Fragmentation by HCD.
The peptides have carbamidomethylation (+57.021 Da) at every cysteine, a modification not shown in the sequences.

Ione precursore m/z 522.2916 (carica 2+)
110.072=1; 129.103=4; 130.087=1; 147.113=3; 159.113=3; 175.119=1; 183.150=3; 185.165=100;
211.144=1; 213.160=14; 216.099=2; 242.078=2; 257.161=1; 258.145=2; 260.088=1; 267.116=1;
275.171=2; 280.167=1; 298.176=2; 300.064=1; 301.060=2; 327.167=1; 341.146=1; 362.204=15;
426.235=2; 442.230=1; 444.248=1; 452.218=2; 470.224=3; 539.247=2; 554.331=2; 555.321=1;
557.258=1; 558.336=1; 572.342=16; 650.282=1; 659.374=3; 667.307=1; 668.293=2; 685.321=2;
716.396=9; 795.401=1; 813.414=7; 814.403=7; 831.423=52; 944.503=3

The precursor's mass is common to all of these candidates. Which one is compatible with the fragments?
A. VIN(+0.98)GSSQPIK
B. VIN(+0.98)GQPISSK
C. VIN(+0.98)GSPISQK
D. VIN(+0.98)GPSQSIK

Answer C: VIN(+0.98)GSPISQK. Matched b and y ions: 7 for A, 6 for B, 9 for C and 6 for D.

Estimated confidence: confident, 99%
Marked peaks: y1 = 147.113, y2 = 275.171, y3 = 362.204, y5 = 572.342, y6 = 659.374, y7 = 716.396, y8 = 831.423, y9 = 944.503, b2 = 213.160, y1-18 = 129.103, y1-17 = 130.087, y2-18 = 257.161, y2-17 = 258.145, y5-18 = 554.331, y8-18 = 813.414, y8-17 = 814.403, a2 = 185.165, internal PI-28 = 183.150, internal PI = 211.144, internal SQ = 216.099, internal N(+0.98)GS-18 = 242.078, internal N(+0.98)GS = 260.088, internal SPI-18 = 280.167, internal SPI = 298.176, internal PISQ = 426.235